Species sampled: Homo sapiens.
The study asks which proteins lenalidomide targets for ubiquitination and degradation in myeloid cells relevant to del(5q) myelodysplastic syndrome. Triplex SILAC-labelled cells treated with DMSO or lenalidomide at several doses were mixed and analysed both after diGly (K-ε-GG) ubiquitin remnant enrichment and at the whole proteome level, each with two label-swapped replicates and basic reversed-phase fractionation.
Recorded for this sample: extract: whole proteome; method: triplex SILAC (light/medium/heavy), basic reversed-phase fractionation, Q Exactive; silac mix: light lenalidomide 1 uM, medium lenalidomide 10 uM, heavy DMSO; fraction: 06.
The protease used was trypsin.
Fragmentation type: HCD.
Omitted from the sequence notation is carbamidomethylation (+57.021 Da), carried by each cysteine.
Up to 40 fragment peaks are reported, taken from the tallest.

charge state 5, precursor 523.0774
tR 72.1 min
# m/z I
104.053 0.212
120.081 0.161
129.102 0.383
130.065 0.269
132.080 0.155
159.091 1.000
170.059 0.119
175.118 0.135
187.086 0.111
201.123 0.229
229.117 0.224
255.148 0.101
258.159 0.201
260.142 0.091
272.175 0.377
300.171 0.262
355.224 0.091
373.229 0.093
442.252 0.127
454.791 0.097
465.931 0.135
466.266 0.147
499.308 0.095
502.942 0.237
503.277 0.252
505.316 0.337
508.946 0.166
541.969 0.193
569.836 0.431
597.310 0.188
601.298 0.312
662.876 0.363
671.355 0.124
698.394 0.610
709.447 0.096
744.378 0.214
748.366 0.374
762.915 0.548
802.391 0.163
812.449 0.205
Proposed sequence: MKIPSNMWVEAWETAKPIPARR (near certain, 99%)
Modifications: none | Chemical formula: C118H187N33O30S2 | Calculated monoisotopic mass: 2610.3563 Da | Precursor mass error: -2.2 ppm | Share of listed intensity explained: 61%
Annotated peaks: 175.118 = y1, 499.308 = y4, 709.447 = y6, 355.224 = y6++, 454.791 = y8++, 505.316 = y9++, 569.836 = y10++, 662.876 = y11++, 442.252 = y11+++, 698.394 = y12++, 465.931 = y12+++, 762.915 = y13++, 508.946 = y13+++, 812.449 = y14++, 541.969 = y14+++, 260.142 = b2, 373.229 = b3, 671.355 = b6, 802.391 = b7, 201.123 = internal-VE-CO, 229.117 = internal-VE, 104.053 = immonium M, 159.091 = immonium W, 466.266 = y12+++ 13C